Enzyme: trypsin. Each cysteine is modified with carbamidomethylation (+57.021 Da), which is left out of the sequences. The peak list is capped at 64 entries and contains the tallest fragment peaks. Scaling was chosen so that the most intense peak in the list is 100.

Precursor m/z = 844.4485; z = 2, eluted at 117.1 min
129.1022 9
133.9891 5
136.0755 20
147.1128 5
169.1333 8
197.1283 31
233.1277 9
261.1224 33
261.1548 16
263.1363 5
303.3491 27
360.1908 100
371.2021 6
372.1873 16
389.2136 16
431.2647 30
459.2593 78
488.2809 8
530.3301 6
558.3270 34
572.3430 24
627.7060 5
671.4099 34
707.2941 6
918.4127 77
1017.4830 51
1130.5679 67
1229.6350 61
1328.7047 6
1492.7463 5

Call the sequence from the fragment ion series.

Given a precursor m/z of 844.4485 and a charge of 2+, the neutral mass equals 1686.882 Da.

y ladder, read from the C-terminal end, beginning with water plus a proton (19.018):
y1 147.1128: +128.0950 = K
y2 261.1548: +114.0420 = N
y3 389.2136: +128.0588 = Q
y4 488.2809: +99.0673 = V
y? 918.4127: +430.1318 = a gap, left open
y? 1017.4830: +99.0703 = V
y? 1130.5679: +113.0849 = L/I
y? 1229.6350: +99.0671 = V
y? 1328.7047: +99.0697 = V
MH+ - last y ion: 359.19 = a gap, left open

For the b series, read from the N-terminus and start from a proton (1.007):
b2 197.1283: +196.1210 = possibly P + V
b3 360.1908: +163.0625 = Y
b4 459.2593: +99.0685 = V
b5 558.3270: +99.0677 = V
b6 671.4099: +113.0829 = L/I

Reading, N- to C-terminus: <196.1210>YVVLV<430.1318>VQNK (unresolved stretches are given as masses). Read L as L or I.

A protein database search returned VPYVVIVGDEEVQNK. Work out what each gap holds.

196.1210 = VP (calculated 196.121)
430.1318 = GDEE (calculated 430.134)
Calculated mass 1686.883 Da; observed 1686.882 Da.

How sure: high
Identified fragments: y1-H2O (129.10); Imm-Y (136.08); y1 (147.11); a2 (169.13); b2 (197.13); int PY-CO (233.13); int PY (261.12); y2 (261.15); int YV (263.14); b3 (360.19); y3-H2O (371.20); y3-NH3 (372.19); y3 (389.21); a4 (431.26); b4 (459.26); y4 (488.28); a5 (530.33); b5 (558.33); int PYVVI (572.34); b6 (671.41); y8 (918.41); y9 (1017.48); y10 (1130.57); y11 (1229.64); y12 (1328.70)